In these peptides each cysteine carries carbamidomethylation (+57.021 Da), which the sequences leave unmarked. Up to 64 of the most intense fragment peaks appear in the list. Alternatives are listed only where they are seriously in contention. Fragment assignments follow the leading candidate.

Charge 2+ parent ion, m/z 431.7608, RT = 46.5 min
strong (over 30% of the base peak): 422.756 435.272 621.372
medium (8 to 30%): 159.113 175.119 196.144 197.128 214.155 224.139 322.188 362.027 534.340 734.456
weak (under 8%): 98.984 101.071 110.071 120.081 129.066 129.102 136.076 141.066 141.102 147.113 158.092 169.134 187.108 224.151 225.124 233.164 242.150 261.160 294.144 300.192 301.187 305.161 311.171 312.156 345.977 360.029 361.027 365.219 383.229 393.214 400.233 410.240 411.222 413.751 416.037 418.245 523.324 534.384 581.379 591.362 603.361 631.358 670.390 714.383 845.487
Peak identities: y1 = 175.119, y2 = 322.188, y3 = 435.272, y4 = 534.340, y5 = 621.372, y6 = 734.456, b2 = 242.150, y1-NH3 = 158.092, y2-NH3 = 305.161, y3-NH3 = 418.245, y5-H2O = 603.361, b2-H2O = 224.139, b2-NH3 = 225.124, b3-H2O = 311.171, b3-NH3 = 312.156, b4-H2O = 410.240, b4-NH3 = 411.222, b5-H2O = 523.324, b6-H2O = 670.390, a1 = 101.071, a2 = 214.155, a3 = 301.187, p-H2O(2+) = 422.756, SV-CO internal = 159.113, SV internal = 187.108, LF-CO internal = 233.164, LF internal = 261.160, LSV internal = 300.192, imm. F = 120.081
Rank 1: QLSVLFR
Estimated confidence: high
Modifications: none
Error: -0.2 ppm
Matched intensity: 75%
Precursor neutral mass: 861.507 Da
Residues whose order the peaks leave open: none

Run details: This one is from Homo sapiens. Conditions of this sample: strain: JVM2; material: nuclear protein extract; genotype: BioID2 only (control); treatment: doxycycline 0.1 ug/mL and biotin 50 uM; time: 24 h; extract: streptavidin pull-down of biotinylated proteins. Digestion of the proteins employed trypsin. The instrument was Orbitrap Fusion Lumos, and the fragmentation method was HCD.